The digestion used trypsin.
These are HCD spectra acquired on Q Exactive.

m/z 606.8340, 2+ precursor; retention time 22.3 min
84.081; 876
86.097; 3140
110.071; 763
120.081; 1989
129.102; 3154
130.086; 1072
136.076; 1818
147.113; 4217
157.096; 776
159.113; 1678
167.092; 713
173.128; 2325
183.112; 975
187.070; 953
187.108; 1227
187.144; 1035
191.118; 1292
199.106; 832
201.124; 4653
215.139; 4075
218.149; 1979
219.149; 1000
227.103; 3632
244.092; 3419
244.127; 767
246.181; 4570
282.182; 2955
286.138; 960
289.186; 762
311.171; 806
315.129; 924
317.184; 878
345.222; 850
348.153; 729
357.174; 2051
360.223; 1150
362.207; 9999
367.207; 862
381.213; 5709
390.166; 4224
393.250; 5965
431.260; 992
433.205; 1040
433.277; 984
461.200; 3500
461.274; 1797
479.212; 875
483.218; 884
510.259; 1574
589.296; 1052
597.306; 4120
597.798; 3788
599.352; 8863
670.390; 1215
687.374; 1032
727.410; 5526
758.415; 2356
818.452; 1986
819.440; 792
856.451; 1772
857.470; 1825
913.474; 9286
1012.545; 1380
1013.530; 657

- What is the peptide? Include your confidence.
    LSVGEGAPAAAAAK, probability 0.99

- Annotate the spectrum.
  84.081: imm. K-17 | 86.097: imm. L/I | 129.102: y1-18 | 130.086: y1-17 | 147.113: y1 | 173.128: a2 | 183.112: b2-18 | 201.124: b2 | 218.149: y2 | 244.092: internal GEG | 244.127: internal SVG | 282.182: b3-18 | 286.138: internal VGE | 289.186: y3 | 311.171: internal APAA | 315.129: internal GEGA | 360.223: y4 | 431.260: y5 | 599.352: y7 | 670.390: y8 | 727.410: y9 | 856.451: y10 | 913.474: y11 | 1012.545: y12